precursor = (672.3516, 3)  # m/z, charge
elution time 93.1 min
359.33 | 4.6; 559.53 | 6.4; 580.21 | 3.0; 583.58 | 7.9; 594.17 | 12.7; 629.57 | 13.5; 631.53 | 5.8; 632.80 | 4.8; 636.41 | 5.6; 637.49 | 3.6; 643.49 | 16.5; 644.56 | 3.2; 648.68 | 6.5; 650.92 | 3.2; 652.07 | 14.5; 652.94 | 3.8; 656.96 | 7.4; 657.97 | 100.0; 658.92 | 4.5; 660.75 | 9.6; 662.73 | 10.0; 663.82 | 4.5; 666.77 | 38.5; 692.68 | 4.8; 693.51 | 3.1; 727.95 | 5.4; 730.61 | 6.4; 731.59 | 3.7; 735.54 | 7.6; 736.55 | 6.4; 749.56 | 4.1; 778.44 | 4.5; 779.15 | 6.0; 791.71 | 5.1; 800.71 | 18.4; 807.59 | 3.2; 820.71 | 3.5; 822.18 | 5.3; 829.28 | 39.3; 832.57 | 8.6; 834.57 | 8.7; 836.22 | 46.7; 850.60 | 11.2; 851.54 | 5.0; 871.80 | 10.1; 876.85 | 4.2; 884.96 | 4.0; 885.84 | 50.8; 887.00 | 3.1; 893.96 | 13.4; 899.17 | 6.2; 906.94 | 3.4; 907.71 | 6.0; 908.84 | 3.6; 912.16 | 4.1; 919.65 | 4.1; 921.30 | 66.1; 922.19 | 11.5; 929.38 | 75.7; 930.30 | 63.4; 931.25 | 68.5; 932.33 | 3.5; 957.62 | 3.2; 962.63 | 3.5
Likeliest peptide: unidentified

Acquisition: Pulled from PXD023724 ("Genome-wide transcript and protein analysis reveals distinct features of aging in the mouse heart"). This sample is of Mus musculus origin. Experimental condition: strain: Diversity Outbred; material: heart; mixed in run: 10 mice of ages 6, 12 and 18 months, both sexes. The sample was digested using trypsin. Fragmentation: CID; instrument: Orbitrap Fusion. Fragments were measured at unit resolution, so match them within 0.5 m/z.